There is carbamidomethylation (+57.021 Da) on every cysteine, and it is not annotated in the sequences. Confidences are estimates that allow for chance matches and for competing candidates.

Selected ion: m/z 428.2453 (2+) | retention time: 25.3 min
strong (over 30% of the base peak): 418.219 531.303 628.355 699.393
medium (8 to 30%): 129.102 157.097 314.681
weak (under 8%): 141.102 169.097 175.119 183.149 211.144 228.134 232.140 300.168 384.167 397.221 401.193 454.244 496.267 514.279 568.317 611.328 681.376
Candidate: GVAPLWGR - very high, 99%
Precursor error: -0.3 ppm; From protein: Mitochondrial phosphate carrier protein (PPAR00522_LOCUS16904, A0A7S0V9K2); Protein positions: 205-212; Stretches of unproven order: G1-V2
Peak identities:
* 129.102 = a2
* 141.102 = int. AP-CO
* 157.097 = b2
* 169.097 = int. AP
* 175.119 = y1
* 183.149 = int. PL-CO
* 211.144 = int. PL
* 228.134 = b3
* 232.140 = y2
* 300.168 = int. LW
* 314.681 = y5^2
* 397.221 = int. PLW
* 401.193 = y3-NH3
* 418.219 = y3
* 454.244 = int. PLWG
* 514.279 = y4-NH3
* 531.303 = y4
* 611.328 = y5-NH3
* 628.355 = y5
* 681.376 = b7
* 699.393 = y6

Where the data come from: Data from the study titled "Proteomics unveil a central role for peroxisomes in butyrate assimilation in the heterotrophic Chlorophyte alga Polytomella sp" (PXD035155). The sample derives from Polytomella sp. SAG 198.80. Digestion enzyme: trypsin. Spectra were acquired on Q Exactive HF.